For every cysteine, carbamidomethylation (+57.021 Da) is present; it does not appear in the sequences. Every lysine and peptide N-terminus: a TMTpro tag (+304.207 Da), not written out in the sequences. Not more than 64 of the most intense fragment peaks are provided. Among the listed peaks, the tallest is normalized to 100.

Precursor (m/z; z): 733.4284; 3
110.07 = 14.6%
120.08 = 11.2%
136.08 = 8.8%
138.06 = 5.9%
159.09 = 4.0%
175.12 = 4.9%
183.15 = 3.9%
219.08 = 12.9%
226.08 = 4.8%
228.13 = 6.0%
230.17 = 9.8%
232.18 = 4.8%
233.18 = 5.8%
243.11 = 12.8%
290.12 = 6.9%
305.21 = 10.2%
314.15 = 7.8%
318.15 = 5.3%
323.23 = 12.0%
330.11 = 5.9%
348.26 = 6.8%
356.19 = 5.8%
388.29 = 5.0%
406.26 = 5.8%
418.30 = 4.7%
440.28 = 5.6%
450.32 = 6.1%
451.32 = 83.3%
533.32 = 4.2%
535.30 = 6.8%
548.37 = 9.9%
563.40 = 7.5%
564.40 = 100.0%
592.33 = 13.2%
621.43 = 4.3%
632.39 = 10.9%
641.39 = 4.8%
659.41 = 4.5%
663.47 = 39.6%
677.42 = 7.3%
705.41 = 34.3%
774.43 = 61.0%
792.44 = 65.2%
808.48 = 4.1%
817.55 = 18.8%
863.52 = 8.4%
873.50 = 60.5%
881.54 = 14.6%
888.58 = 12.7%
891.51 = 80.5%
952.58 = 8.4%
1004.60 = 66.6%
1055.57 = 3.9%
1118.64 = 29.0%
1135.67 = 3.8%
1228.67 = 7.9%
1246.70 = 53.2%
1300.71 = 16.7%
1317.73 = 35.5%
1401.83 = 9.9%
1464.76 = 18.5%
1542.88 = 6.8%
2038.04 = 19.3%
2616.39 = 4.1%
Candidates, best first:
#1 TEGLSVLNQAM[Oxidation]AVIK	almost certain, 99%
Mods: oxidation on M11 | Chemical formula: C84[13C]14H170N20[15N]4O29S | Precursor error: -0.2 ppm | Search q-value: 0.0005 | Measured neutral mass: 2197.263 Da | Stretches of unproven order: none
Matched peaks: 451.32 y1, 564.40 y2, 663.47 y3, 881.54 y5, 952.58 y6, 406.26 b1, 535.30 b2, 592.33 b3, 705.41 b4, 792.44 b5, 891.51 b6, 1004.60 b7, 1118.64 b8, 1246.70 b9, 1317.73 b10, 1464.76 b11, 817.55 y5-CH4SO, 888.58 y6-CH4SO, 774.43 b5-H2O, 873.50 b6-H2O, 1228.67 b9-H2O, 1300.71 b10-NH3, 677.42 a4, 863.52 a6, 219.08 internal AM[Oxidation], 228.13 internal LN, 243.11 internal NQ, 290.12 internal AM[Oxidation]A, 314.15 internal NQA, 318.15 internal M[Oxidation]AV, 356.19 internal LNQ, 305.21 cleaved tag

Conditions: Derived from Rattus norvegicus. Sample conditions: material: hippocampus; time: aged (70 weeks old at start); tmt mix: ethanol gavage and water gavage rats; fraction: 5. Digest: trypsin. Mass spectrometer used: Q Exactive HF.